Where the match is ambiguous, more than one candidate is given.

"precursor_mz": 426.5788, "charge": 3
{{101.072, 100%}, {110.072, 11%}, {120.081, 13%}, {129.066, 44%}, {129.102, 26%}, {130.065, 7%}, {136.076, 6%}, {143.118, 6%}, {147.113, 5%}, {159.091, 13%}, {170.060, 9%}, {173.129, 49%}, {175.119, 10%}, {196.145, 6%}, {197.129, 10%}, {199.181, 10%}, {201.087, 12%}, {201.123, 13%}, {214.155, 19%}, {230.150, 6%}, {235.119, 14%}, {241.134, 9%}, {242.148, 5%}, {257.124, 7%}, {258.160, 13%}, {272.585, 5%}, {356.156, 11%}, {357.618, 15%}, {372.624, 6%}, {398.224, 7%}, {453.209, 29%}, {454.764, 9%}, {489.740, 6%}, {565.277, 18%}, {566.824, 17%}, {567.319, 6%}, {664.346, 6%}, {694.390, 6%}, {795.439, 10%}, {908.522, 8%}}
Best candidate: GAQILTKLPHEA
Posterior probability: 99%
Mods: none
Chemical formula: C57H96N16O17
Intensity explained: 55%
Backbone bonds with an ion: 7 of 11
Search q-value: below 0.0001
Protein match: Methionine aminopeptidase 1D, mitochondrial (METAP1D, Q6UB28)
Position in protein: 324-335
Protein's organism: Homo sapiens
Stretches of unproven order: G1-A2, K7-L8, H10-A12
Ions assigned: 101.072: a2, 129.066: b2, 453.209: y4, 214.155: internal QI-CO, 566.824: y10-NH3++, 235.119: internal PH, 201.087: y2-H2O, 110.072: imm. H, 356.156: y3, 795.439: y7, 454.764: y8++, 908.522: y8, 257.124: b3, 398.224: y7++, 230.150: internal TK, 694.390: y6, 567.319: b6-NH3, 242.148: internal QI

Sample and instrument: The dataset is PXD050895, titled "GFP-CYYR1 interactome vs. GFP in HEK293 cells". The biological material was derived from Homo sapiens. Digestion enzyme: trypsin. Instrument = Q Exactive HF-X; fragmentation = HCD.